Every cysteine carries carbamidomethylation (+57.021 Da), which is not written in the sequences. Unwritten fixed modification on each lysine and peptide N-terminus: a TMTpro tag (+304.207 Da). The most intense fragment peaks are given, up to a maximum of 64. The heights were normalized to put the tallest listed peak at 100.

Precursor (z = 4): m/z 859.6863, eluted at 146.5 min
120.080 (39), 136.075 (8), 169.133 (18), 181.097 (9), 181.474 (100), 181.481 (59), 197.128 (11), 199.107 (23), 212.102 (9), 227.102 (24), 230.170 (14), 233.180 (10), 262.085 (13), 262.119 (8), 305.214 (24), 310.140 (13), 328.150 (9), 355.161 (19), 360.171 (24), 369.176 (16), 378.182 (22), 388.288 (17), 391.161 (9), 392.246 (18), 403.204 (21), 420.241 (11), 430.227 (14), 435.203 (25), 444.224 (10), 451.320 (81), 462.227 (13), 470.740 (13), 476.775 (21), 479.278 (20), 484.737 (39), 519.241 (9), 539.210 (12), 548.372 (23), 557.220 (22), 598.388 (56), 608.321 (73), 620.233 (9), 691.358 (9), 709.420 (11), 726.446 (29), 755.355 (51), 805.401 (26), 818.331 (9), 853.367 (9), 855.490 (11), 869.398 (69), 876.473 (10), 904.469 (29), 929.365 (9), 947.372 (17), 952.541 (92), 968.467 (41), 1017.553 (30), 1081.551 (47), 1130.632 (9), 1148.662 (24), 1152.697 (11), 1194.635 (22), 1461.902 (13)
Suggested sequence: SSEM(+15.99)NVLIPTEGGDFNEFPVPEQFK
Match confidence: firm, 99%
PTMs: oxidation on M4; Elemental formula: C142[13C]14H237N31[15N]4O49S; Error: -1.2 ppm; Explained intensity: 65%; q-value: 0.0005; Order not fixed by the main ion series: P9-F18, P19-V20
Explained peaks: 952.541 -> y(5) | 451.320 -> y(1) | 608.321 -> b(3) | 869.398 -> b(5) | 598.388 -> y(2) | 755.355 -> b(4) | 1081.551 -> b(7) | 968.467 -> b(6) | 120.080 -> immonium F | 1017.553 -> b(7)-CH4SO | 904.469 -> b(6)-CH4SO | 726.446 -> y(3) | 805.401 -> b(5)-CH4SO | 227.102 -> int. PE | 305.214 -> cleaved tag | 1148.662 -> y(7) | 199.107 -> int. PT | 1194.635 -> b(8) | 557.220 -> int. PTEGGD | 476.775 -> y(5)²⁺ | 479.278 -> b(2) | 355.161 -> int. PEQ | 392.246 -> b(1) | 169.133 -> int. PV-CO | 310.140 -> int. PTE-H2O | 262.085 -> int. M(+15.99)N | 709.420 -> y(3)-NH3 | 855.490 -> y(4) | 197.128 -> int. PV | 181.097 -> int. PT-H2O | 691.358 -> b(4)-CH4SO | 1130.632 -> b(8)-CH4SO | 391.161 -> int. FNE | 328.150 -> int. PTE | 262.119 -> int. FN

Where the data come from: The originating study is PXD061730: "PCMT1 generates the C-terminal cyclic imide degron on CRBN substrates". Species listed for the study: Homo sapiens and Mus musculus. Digestion was done with trypsin. The instrument in this experiment was Orbitrap Eclipse; ions were fragmented by HCD.